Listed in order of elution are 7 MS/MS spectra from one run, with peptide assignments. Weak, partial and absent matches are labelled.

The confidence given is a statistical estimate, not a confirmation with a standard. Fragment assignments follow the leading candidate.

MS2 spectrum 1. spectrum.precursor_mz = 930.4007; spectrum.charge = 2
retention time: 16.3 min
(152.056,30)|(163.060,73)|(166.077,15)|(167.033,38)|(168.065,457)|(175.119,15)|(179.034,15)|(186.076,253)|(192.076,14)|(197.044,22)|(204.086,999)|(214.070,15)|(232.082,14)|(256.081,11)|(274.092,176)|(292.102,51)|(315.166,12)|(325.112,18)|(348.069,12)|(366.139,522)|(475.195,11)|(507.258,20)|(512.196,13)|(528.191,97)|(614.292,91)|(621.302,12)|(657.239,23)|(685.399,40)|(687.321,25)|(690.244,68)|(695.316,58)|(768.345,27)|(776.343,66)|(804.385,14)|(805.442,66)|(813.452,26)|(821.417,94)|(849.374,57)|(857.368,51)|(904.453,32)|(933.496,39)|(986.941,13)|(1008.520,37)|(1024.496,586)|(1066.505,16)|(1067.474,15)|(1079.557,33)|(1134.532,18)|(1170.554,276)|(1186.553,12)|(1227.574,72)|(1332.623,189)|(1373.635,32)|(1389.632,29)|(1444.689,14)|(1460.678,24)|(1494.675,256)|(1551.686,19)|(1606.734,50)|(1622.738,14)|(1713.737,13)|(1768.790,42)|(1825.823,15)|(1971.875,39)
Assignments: 507.26 [y4] | 621.30 [y5 +N] | 315.17 [b3 +SLN] | 475.20 [b4 +C(+57.02)] | 168.07 [oxonium HexNAc-2H2O] | 186.08 [oxonium HexNAc-H2O] | 204.09 [oxonium HexNAc] | 366.14 [oxonium HexHexNAc] | 512.20 [oxonium HexHexNAcFuc] | 528.19 [oxonium Hex2HexNAc] | 614.29 [Y2^2] | 687.32 [Y2+Fuc^2] | 695.32 [Y3^2] | 776.34 [Y4^2] | 821.42 [Y0] | 857.37 [Y5^2] | 1024.50 [Y1] | 1170.55 [Y1+Fuc] | 1227.57 [Y2] | 1373.64 [Y2+Fuc] | 1389.63 [Y3] | 1551.69 [Y4] | 1713.74 [Y5]
Peptide call: SLNC(+57.02)TVK, glycosylated (about 1038 Da of glycan, composition uncertain) (90%)

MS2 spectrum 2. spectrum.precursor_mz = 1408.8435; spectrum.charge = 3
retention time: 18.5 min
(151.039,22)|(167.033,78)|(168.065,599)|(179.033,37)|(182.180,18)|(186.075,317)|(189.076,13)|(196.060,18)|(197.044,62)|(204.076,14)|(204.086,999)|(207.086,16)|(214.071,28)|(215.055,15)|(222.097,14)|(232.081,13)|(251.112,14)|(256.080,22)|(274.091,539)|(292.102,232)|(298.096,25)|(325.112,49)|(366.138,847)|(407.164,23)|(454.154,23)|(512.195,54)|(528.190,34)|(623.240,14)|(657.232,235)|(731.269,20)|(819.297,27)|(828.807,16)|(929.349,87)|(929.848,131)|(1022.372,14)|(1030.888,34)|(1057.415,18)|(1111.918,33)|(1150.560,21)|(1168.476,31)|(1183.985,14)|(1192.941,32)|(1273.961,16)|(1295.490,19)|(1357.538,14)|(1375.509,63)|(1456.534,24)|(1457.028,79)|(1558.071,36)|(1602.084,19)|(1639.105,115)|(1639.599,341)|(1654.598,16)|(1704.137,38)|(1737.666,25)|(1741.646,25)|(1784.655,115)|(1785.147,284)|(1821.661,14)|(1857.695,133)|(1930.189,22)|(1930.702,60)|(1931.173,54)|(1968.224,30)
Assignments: 623.24 [y5] | 1057.42 [y9] | 1357.54 [y12 +EGN] | 298.10 [b2 +C(+57.02)H] | 214.07 [b3^2 +E] | 168.07 [oxonium HexNAc-2H2O] | 186.08 [oxonium HexNAc-H2O] | 204.09 [oxonium HexNAc] | 274.09 [oxonium NeuAc-H2O] | 292.10 [oxonium NeuAc] | 366.14 [oxonium HexHexNAc] | 528.19 [oxonium Hex2HexNAc] | 657.23 [oxonium HexHexNAcNeuAc] | 929.35 [Y1^2] | 1030.89 [Y2^2] | 1111.92 [Y3^2] | 1192.94 [Y4^2] | 1273.96 [Y5^2] | 1654.60 [Y0] | 1857.70 [Y1] | 929.85 [Y1^2 isotope]
Peptide call: C(+57.02)HEGNGTFEC(+57.02)GAC(+57.02)R plus an N-glycan near 2570 Da; its composition is open (90%)

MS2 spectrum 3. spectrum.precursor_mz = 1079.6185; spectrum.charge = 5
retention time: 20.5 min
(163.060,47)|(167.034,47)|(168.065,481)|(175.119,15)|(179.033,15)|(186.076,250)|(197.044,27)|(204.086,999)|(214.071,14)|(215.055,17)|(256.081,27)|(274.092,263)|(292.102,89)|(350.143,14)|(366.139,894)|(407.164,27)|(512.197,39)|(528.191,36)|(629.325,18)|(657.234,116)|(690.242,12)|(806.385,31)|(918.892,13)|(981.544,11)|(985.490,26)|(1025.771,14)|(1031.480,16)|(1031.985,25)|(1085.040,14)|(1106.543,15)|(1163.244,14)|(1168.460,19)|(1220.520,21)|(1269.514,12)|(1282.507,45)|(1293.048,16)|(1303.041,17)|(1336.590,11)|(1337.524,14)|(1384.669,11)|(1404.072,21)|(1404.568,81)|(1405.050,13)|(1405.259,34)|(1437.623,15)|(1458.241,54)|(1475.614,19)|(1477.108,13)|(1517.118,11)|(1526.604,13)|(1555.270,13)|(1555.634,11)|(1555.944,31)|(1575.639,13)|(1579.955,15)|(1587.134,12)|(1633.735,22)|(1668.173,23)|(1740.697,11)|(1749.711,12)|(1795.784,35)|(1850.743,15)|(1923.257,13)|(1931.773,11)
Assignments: no ion series assigned
Peptide call: unassigned

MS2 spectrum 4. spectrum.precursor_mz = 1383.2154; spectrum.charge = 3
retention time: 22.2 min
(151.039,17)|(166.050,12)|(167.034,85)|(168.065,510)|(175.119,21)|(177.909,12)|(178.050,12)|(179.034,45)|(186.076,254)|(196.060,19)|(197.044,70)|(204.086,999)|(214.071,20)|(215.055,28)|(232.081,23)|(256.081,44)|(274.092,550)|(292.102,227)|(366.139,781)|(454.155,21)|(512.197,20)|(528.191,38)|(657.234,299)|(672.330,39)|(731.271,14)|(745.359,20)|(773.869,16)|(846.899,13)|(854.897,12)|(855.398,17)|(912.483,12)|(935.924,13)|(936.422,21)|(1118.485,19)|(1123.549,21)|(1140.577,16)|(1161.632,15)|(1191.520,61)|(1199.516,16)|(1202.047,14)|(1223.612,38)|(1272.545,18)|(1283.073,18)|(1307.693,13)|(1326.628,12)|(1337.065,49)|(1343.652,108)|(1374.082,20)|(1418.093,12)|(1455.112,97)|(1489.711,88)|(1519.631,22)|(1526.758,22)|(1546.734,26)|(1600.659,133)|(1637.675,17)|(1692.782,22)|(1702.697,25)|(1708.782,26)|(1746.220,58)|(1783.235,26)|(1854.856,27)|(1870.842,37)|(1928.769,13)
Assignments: 175.12 [y1 +R] | 912.48 [y8] | 168.07 [oxonium HexNAc-2H2O] | 186.08 [oxonium HexNAc-H2O] | 204.09 [oxonium HexNAc] | 274.09 [oxonium NeuAc-H2O] | 292.10 [oxonium NeuAc] | 366.14 [oxonium HexHexNAc] | 512.20 [oxonium HexHexNAcFuc] | 528.19 [oxonium Hex2HexNAc] | 657.23 [oxonium HexHexNAcNeuAc] | 672.33 [Y1^2] | 745.36 [Y1+Fuc^2] | 773.87 [Y2^2] | 846.90 [Y2+Fuc^2] | 854.90 [Y3^2] | 935.92 [Y4^2] | 1140.58 [Y0] | 1343.65 [Y1] | 1489.71 [Y1+Fuc] | 1546.73 [Y2] | 1692.78 [Y2+Fuc] | 1708.78 [Y3] | 1870.84 [Y4] | 855.40 [Y3^2 isotope] | 936.42 [Y4^2 isotope]
Peptide call: NN(+3007.06)HTASILDR (90%)
Formula: C161H263N25O100
Calculated mass: 4146.6263 Da
Order not shown by the fragments: H3-D9

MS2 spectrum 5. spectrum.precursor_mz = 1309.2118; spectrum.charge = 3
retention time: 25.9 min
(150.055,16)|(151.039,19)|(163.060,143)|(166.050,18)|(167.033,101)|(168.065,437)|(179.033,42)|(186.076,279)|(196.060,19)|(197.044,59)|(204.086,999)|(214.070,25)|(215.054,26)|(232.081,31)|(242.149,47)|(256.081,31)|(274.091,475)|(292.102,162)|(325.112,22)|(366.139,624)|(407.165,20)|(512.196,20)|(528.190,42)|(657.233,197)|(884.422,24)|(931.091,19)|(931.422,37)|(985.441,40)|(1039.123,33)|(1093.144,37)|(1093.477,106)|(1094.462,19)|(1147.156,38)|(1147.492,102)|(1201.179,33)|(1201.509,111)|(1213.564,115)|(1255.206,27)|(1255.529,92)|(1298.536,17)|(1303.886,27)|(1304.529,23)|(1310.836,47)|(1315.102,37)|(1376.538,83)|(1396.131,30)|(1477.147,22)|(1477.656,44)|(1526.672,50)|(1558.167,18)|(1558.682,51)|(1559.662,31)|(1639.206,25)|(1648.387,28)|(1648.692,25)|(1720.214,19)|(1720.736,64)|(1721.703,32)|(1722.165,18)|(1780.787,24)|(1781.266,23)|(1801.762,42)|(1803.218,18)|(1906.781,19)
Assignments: no ion series assigned
Peptide call: unknown

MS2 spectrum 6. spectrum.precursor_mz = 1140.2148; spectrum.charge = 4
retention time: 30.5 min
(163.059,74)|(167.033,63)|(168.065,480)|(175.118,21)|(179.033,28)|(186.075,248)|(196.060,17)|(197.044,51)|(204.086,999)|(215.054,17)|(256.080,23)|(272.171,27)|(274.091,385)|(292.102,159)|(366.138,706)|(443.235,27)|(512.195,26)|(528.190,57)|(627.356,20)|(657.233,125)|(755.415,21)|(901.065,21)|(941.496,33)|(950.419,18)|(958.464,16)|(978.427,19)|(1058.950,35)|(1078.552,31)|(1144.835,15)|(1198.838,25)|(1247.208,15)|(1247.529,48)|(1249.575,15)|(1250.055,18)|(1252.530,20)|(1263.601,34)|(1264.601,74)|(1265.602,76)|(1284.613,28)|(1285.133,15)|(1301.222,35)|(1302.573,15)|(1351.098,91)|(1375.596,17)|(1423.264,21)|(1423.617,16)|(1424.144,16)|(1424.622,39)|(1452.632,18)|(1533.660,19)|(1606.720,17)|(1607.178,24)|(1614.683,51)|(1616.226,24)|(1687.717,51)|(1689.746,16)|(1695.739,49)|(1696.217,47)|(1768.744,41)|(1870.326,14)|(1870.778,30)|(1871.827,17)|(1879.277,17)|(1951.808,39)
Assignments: 175.12 [y1 +R] | 272.17 [y2 +P] | 443.24 [y4 +GN] | 627.36 [y6 +AI] | 755.42 [y7 +Q] | 941.50 [y8 +W] | 1078.55 [y9 +H] | 168.07 [oxonium HexNAc-2H2O] | 186.08 [oxonium HexNAc-H2O] | 204.09 [oxonium HexNAc] | 274.09 [oxonium NeuAc-H2O] | 292.10 [oxonium NeuAc] | 366.14 [oxonium HexHexNAc] | 512.20 [oxonium HexHexNAcFuc] | 528.19 [oxonium Hex2HexNAc] | 657.23 [oxonium HexHexNAcNeuAc] | 901.07 [Y1^3] | 1351.10 [Y1^2] | 1452.63 [Y2^2] | 1533.66 [Y3^2] | 1614.68 [Y4^2]
Peptide call: C(+57.02)SGDGLDSDGN(+2059.73)QTLHWQAIGNPR (90%)
Formula: C181H285N39O95S
Calculated mass: 4556.8390 Da
Order not shown by the fragments: C1-L14, A18-I19, G20-N21

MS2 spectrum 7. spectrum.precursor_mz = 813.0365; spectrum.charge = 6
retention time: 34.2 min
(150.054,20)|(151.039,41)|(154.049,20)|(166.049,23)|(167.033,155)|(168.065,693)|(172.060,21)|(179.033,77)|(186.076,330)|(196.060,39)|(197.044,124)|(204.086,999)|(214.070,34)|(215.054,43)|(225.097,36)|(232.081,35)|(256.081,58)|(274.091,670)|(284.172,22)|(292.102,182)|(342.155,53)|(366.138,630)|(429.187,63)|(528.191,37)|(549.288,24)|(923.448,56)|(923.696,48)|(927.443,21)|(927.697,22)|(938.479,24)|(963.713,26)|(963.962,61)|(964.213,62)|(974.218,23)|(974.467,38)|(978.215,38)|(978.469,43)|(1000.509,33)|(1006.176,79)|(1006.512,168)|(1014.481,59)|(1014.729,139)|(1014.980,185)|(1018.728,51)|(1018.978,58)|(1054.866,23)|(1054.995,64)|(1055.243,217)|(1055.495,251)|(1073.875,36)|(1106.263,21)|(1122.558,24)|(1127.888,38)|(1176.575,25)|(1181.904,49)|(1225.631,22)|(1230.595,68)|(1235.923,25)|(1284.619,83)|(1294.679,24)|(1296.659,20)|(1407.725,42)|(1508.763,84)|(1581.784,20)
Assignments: 284.17 [y2 +HK] | 549.29 [y4 +HQ] | 1225.63 [y10] | 1296.66 [y11 +A] | 342.16 [b3 +FGH] | 429.19 [b4 +S] | 168.07 [oxonium HexNAc-2H2O] | 186.08 [oxonium HexNAc-H2O] | 204.09 [oxonium HexNAc] | 274.09 [oxonium NeuAc-H2O] | 292.10 [oxonium NeuAc] | 366.14 [oxonium HexHexNAc] | 528.19 [oxonium Hex2HexNAc] | 938.48 [Y0^3] | 1006.18 [Y1^3] | 1054.87 [Y1+Fuc^3] | 1073.88 [Y2^3] | 1122.56 [Y2+Fuc^3] | 1127.89 [Y3^3] | 1181.90 [Y4^3] | 1235.92 [Y5^3] | 1508.76 [Y1^2] | 1581.78 [Y1+Fuc^2] | 225.10 [int. HS] | 1006.51 [Y1^3 isotope]
Peptide call: FGHSPLVN(+2059.73)LTGGLSHASDVVLYHQHK (90%)
Formula: C206H322N42O93
Calculated mass: 4872.1758 Da
Order not shown by the fragments: F1-H3, P5-H15, S17-Y22, H23-Q24, H25-K26

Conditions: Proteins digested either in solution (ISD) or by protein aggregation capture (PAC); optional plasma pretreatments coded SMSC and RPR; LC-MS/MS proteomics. The peptides come from proteins digested with trypsin. Fragmentation | HCD.